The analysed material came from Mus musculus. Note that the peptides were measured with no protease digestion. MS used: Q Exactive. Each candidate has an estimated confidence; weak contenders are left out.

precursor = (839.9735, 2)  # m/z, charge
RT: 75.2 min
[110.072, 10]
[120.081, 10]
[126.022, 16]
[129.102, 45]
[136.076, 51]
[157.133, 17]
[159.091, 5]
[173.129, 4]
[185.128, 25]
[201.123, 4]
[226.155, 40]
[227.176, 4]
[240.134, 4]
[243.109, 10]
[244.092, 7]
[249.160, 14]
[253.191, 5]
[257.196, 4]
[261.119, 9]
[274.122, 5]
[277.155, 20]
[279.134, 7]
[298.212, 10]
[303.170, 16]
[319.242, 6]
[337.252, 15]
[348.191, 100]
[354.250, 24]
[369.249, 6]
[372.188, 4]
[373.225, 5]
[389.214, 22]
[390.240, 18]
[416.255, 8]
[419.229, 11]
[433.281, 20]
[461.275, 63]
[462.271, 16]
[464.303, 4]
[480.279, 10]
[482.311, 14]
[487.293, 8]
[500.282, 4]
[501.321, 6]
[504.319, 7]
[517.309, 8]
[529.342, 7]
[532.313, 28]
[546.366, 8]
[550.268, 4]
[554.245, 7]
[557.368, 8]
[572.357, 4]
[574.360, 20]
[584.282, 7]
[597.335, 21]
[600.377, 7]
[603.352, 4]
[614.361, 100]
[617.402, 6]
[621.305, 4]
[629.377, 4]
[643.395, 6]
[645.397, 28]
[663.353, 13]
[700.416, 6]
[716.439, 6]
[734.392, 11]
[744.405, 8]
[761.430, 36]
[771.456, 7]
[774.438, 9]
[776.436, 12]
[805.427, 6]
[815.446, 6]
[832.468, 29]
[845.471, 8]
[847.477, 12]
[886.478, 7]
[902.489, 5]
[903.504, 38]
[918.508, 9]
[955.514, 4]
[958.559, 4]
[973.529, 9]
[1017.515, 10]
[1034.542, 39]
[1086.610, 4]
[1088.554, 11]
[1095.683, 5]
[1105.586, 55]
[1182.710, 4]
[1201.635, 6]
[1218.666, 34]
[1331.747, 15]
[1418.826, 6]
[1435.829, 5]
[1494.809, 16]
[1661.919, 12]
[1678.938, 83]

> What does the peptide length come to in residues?
Residues: 15.

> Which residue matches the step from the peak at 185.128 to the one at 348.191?
The gap amounts to 163.063; the matching residue is tyrosine (Y) at residue mass 163.063.

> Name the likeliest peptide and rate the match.
AIYLLAMAAFPKKQN - high

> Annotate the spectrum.
120.081 -> immonium F, 136.076 -> immonium Y, 157.133 -> a2, 185.128 -> b2, 226.155 -> PK internal, 227.176 -> LL internal, 243.109 -> y2-H2O, 244.092 -> y2-NH3, 249.160 -> IY-CO internal, 257.196 -> KK internal, 261.119 -> y2, 274.122 -> AMA internal, 277.155 -> IY internal, 298.212 -> LLA internal, 348.191 -> b3, 354.250 -> PKK internal, 372.188 -> y3-NH3, 373.225 -> FPK internal, 389.214 -> y3, 390.240 -> IYL internal, 433.281 -> a4, 461.275 -> b4, 482.311 -> PKKQ internal, 500.282 -> y4-NH3, 501.321 -> FPKK internal, 517.309 -> y4, 546.366 -> a5, 574.360 -> b5, 597.335 -> y5-NH3, 614.361 -> y5, 617.402 -> a6, 645.397 -> b6, 744.405 -> y6-NH3, 761.430 -> y6, 776.436 -> b7, 815.446 -> y7-NH3, 832.468 -> y7, 847.477 -> b8, 886.478 -> y8-NH3, 903.504 -> y8, 918.508 -> b9, 1017.515 -> y9-NH3, 1034.542 -> y9, 1088.554 -> y10-NH3, 1105.586 -> y10, 1201.635 -> y11-NH3, 1218.666 -> y11, 1331.747 -> y12, 1418.826 -> b13, 1494.809 -> y13, 1678.938 -> prec

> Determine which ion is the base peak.
Assignment for m/z 348.191: b3, i.e. the first 3 residues (AIY), charge 1+.

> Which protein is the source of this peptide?
Cytochrome c oxidase subunit 7A2, mitochondrial (Cox7a2, P48771), residues 69 to 83.